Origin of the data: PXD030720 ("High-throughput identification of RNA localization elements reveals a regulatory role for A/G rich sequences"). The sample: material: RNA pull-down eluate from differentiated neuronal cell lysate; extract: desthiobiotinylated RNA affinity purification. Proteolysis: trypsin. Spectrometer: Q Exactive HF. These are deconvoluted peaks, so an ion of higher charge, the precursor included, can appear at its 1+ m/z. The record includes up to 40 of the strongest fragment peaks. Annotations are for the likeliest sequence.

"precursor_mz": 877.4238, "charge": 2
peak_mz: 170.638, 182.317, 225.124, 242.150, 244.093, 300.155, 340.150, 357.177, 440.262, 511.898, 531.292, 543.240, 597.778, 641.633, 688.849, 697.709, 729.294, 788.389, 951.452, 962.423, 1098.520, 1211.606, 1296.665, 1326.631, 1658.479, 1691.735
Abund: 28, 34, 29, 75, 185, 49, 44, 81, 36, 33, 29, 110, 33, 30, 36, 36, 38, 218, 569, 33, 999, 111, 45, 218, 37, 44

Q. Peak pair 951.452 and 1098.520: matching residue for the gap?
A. The residue mass of phenylalanine (F) is 147.068, which matches the gap of 147.068.

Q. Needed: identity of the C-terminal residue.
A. R, arginine.

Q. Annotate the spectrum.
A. {"int. IQ": 242.150, "int. QD": 244.093, "b3": 300.155, "int. DIQ": 357.177, "y4": 531.292, "b5": 543.240, "y6": 788.389, "y7": 951.452, "y8": 1098.520, "y9": 1211.606, "y10": 1326.631}

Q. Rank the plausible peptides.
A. ADIQDIFYQEDQIR (very strong)